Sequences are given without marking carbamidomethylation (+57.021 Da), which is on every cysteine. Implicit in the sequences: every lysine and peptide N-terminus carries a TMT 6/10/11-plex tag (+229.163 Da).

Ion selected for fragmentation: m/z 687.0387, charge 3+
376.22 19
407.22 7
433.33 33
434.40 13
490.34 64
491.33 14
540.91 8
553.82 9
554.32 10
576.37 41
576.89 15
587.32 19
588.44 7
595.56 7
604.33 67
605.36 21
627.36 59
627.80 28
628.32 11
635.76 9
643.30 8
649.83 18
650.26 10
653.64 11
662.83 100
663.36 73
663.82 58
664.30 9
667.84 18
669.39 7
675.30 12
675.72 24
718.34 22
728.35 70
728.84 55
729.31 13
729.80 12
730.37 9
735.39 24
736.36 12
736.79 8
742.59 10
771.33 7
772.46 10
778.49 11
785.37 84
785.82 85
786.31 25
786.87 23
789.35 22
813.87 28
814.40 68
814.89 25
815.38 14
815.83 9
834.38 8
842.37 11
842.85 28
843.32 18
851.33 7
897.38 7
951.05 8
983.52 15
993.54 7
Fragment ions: 376.22 (y_1 +K); 433.33 (y_2 +G); 490.34 (y_3 +G); 604.33 (y_4 +N); 735.39 (y_5 +M); 595.56 (b_3 +DHL); 993.54 (b_7); 627.36 (b_9^2+ +ME); 662.83 (b_10^2+ +A); 728.35 (b_11^2+ +M); 785.82 (b_12^2+ +N); 814.40 (b_13^2+ +G); 842.37 (b_14^2+ +G); 587.32 (y_4-NH3); 718.34 (y_5-NH3); 789.35 (y_13^2+ or y_6-NH3); 434.40 (y_2 M+1); 491.33 (y_3 M+1); 588.44 (y_4-NH3 M+1); 605.36 (y_4 M+1); 736.36 (y_5 M+1)
Suggested sequence: DHLLLATMEAMNGGK (firm, 99%)
Formula: C83[13C]8H153N21[15N]2O26S2 | Calculated monoisotopic mass: 2058.1008 Da | Error: -3.1 ppm | Share of listed intensity explained: 47% | Backbone bonds with an ion: 8 of 14 | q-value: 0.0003 | Protein's organism: Bos taurus | Neutral mass: 2058.094 Da | Order not shown by the fragments: D1-L3, L4-T7, M8-E9

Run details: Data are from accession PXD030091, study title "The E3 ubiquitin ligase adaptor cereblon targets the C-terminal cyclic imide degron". Species listed for the study: Homo sapiens and Bos taurus. The study maps C-terminal cyclic imide post-translational modifications in proteins and tests whether the E3 ligase adaptor cereblon recognises them as degrons. Proteomes of tissues (red blood cells, bovine lens) and human cell lines were profiled by TMT-labelled quantitative proteomics to see how cereblon regulates these modifications globally. Conditions of this sample: material: eye lens; extract: tryptic peptides, high-pH reversed-phase fraction; fraction: 4. The peptides result from digestion with trypsin. Fragmentation by CID; spectra measured on Orbitrap Fusion Lumos. The fragment scans are low resolution (about ±0.5 m/z).